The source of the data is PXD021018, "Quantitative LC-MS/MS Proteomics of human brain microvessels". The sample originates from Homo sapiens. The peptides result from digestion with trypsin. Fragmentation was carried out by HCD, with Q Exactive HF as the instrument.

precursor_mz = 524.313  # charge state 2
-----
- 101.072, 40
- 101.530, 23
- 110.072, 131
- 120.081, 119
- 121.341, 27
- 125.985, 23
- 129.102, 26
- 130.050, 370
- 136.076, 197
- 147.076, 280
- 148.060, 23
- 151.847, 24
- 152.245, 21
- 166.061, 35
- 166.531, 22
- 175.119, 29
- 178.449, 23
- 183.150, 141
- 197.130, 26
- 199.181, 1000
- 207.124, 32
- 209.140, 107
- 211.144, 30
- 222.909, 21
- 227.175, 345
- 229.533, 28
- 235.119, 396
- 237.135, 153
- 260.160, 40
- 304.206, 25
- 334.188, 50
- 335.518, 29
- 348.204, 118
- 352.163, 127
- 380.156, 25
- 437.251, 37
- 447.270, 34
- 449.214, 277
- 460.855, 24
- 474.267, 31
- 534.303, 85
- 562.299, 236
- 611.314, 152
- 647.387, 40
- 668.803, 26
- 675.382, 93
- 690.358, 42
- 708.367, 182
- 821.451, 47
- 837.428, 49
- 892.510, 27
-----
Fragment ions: [(147.08, "y1 +Q"), (260.16, "y2 +I"), (611.31, "y5 +HVD"), (708.37, "y6 +P"), (821.45, "y7 +L"), (227.18, "b2 +LI"), (130.05, "y1-NH3"), (690.36, "y6-H2O"), (199.18, "a2"), (183.15, "internal-LP-CO"), (207.12, "internal-PH-CO"), (209.14, "internal-HV-CO"), (211.14, "internal-LP"), (235.12, "internal-PH"), (237.14, "internal-HV"), (334.19, "internal-PHV"), (348.20, "internal-LPH"), (352.16, "internal-HVD"), (447.27, "internal-LPHV"), (449.21, "internal-PHVD"), (562.30, "internal-PHVDI"), (101.07, "immonium Q"), (110.07, "immonium H")]
Match: LILPHVDIQ, 98%
Chemical formula: C49H82N12O13
Calculated mass: 1046.6124 Da
Matched intensity: 79%
Backbone bonds with an ion: 5 of 8
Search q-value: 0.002
Protein: Isocitrate dehydrogenase [NADP], mitochondrial (IDH2, P48735)
Protein positions: 70-78
Neutral mass: 1046.611 Da
Residues the ladder does not order: H5-D7